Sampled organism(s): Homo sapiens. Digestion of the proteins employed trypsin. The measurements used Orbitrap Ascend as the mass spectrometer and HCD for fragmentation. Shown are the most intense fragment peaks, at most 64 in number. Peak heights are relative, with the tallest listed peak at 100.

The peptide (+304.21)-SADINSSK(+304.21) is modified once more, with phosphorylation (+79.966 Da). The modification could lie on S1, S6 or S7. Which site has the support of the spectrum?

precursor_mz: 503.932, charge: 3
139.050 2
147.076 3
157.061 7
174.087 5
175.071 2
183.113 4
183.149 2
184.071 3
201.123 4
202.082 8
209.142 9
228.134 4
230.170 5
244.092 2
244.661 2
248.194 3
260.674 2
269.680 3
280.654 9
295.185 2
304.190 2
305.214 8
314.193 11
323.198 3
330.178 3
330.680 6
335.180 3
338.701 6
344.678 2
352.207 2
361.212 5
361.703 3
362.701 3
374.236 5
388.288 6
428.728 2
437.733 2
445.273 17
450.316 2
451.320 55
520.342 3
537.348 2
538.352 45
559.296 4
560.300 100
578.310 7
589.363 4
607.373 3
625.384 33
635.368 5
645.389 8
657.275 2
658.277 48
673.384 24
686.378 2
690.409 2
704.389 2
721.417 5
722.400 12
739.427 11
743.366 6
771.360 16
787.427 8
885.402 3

The residue carrying it is S1: (+304.21)-S(+79.97)ADINSSK(+304.21). On the basis of y(3) at 625.384, b(3) at 658.277 and b(4) at 771.360, the site that fits is S1, not S6. Ion evidence (y(2) at 538.352, y(3) at 625.384 and b(3) at 658.277) fits S1, not S7.

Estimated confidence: 99%
Annotation:
- SS-CO internal, 147.076
- SS-H2O internal, 157.061
- NS-CO internal, 174.087
- SS internal, 175.071
- NS-H2O internal, 184.071
- NS internal, 202.082
- IN internal, 228.134
- y(2)-H2O 2+, 260.674
- y(2) 2+, 269.680
- y(3)-H2O 2+, 304.190
- tag ion, 305.214
- y(4)-H2O 2+, 361.212
- y(4)-NH3 2+, 361.703
- b(2)-H3PO4, 445.273
- y(1), 451.320
- y(2)-H2O, 520.342
- y(2), 538.352
- b(3)-H3PO4, 560.300
- y(3)-H2O, 607.373
- y(3), 625.384
- b(3), 658.277
- b(4)-H3PO4, 673.384
- y(4)-H2O, 721.417
- y(4)-NH3, 722.400
- y(4), 739.427
- a(4), 743.366
- b(4), 771.360
- b(5)-H3PO4, 787.427
- b(5), 885.402